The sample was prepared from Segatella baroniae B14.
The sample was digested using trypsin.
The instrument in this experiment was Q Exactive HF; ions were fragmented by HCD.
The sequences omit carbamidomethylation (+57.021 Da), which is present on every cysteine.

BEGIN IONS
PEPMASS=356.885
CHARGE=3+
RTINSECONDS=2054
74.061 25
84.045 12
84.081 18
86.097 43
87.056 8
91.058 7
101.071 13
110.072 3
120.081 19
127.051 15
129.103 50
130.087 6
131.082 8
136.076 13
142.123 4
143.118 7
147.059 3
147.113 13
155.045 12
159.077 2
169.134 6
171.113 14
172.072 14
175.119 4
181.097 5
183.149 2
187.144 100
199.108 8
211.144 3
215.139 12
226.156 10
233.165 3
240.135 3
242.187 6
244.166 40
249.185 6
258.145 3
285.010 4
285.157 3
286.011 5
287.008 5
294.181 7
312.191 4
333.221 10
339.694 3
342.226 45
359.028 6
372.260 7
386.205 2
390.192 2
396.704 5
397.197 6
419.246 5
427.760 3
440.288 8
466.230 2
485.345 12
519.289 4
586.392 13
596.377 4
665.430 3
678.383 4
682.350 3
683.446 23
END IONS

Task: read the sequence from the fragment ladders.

The 3+ precursor ion, m/z 356.885, has neutral mass 1067.633 Da.

y ladder, starting at 19.018 for water plus a proton, read from the C-terminus:
y1 147.113: +128.095 = K
y2 244.166: +97.053 = P
y3 372.260: +128.094 = K
y4 485.345: +113.085 = L/I
y5 586.392: +101.047 = T
y6 683.446: +97.054 = P
Whole peptide (MH+) minus the last y ion: 385.19 = a gap (residues unknown)

b fragments, read from the N-terminus, starting with one proton (1.007):
b2 215.139: +214.132 = possibly L/I + T (order not shown)
b4 386.205: +171.066 = possibly G + N (order not shown)

Together the steps give <214.132><171.066>PTLKPK, with each open stretch written as its mass. L stands for leucine or isoleucine, which have the same mass.

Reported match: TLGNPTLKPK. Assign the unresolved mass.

214.132 Da is TL, whose residues add up to 214.132.
171.066 Da is GN, whose residues add up to 171.064.
Calculated mass 1067.634 Da; observed 1067.633 Da.

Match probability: 0.99
Fragment matches: 74.061 y1(2+) | 84.081 imm K-NH3 | 86.097 imm L/I | 87.056 imm N | 129.103 y1-H2O | 130.087 y1-NH3 | 143.118 internal LG-CO | 147.113 y1 | 171.113 internal LG | 172.072 internal GN | 181.097 internal PT-H2O | 187.144 a2 | 199.108 internal PT | 215.139 b2 | 226.156 y2-H2O | 242.187 internal LK | 244.166 y2 | 285.157 internal LGN | 294.181 internal PTL-H2O | 312.191 internal PTL | 333.221 y6-H2O(2+) | 342.226 y6(2+) | 372.260 y3 | 386.205 b4 | 419.246 y8-NH3(2+) | 427.760 y8(2+) | 440.288 internal PTLK | 466.230 b5-NH3 | 485.345 y4 | 586.392 y5 | 665.430 y6-H2O | 683.446 y6